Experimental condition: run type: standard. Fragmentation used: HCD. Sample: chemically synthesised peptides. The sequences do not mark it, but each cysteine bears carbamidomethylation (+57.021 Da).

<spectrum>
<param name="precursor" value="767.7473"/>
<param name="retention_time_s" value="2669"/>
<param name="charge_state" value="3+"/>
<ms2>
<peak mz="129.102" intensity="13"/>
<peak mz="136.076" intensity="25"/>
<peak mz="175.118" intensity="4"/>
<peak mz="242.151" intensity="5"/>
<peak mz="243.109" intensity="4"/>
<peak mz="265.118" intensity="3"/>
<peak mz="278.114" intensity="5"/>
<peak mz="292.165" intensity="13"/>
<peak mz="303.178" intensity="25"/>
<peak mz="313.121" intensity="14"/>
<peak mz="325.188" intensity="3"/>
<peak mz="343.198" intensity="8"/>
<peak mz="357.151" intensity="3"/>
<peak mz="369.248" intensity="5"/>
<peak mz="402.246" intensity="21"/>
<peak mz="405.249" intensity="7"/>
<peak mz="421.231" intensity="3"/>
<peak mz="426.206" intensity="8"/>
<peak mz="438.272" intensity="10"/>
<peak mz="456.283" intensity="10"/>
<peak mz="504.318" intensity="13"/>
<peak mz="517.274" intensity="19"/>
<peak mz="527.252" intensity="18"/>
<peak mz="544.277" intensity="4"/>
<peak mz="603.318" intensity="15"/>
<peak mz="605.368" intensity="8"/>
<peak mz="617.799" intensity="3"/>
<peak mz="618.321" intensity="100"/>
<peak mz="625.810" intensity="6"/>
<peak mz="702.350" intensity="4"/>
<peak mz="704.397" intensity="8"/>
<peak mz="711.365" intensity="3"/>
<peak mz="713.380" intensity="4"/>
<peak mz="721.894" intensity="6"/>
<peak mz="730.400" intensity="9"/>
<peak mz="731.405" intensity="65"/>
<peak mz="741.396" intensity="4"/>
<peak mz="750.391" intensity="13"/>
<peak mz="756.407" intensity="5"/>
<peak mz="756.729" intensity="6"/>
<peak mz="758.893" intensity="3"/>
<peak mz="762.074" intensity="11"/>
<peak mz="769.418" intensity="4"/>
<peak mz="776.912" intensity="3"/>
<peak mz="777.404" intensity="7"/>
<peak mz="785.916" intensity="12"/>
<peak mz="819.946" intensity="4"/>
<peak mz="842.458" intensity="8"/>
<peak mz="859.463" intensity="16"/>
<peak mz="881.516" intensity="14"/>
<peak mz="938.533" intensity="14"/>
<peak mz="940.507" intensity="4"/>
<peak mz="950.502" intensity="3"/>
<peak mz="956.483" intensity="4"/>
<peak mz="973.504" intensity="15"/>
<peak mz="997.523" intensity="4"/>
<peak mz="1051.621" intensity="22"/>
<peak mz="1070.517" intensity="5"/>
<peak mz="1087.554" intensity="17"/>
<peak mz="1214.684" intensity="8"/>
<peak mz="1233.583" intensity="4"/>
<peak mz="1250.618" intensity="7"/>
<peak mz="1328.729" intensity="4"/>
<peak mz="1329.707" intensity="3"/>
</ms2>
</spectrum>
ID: YKIVTYLGLYNNQITDVGAR
Confidence: 99%
Modified residues: none; Elemental formula: C105H165N27O31; Calculated mass: 2300.2165 Da; Explained intensity: 76%; Backbone bonds with an ion: 16 of 19; Neutral mass: 2300.220 Da
Peak assignments:
- imm(Y), 136.076
- y1, 175.118
- int(QI), 242.151
- int(NQ), 243.109
- int(TY), 265.118
- int(YN), 278.114
- b2, 292.165
- y3, 303.178
- int(QIT-H2O), 325.188
- int(QIT), 343.198
- int(NNQ), 357.151
- y4, 402.246
- b3, 405.249
- y8-H2O++, 421.231
- b4, 504.318
- y5, 517.274
- y10++, 544.277
- b5, 605.368
- y6, 618.321
- y11++, 625.810
- y13-NH3++, 702.350
- b12++, 721.894
- y7, 731.405
- y14-NH3++, 758.893
- parent-NH3+++, 762.074
- b13-H2O++, 776.912
- b13-NH3++, 777.404
- b13++, 785.916
- b14++, 842.458
- y8, 859.463
- b7, 881.516
- b8, 938.533
- b16++, 950.502
- y9-NH3, 956.483
- y9, 973.504
- b9, 1051.621
- y10-NH3, 1070.517
- y10, 1087.554
- b10, 1214.684
- y11-NH3, 1233.583
- y11, 1250.618
- b11, 1328.729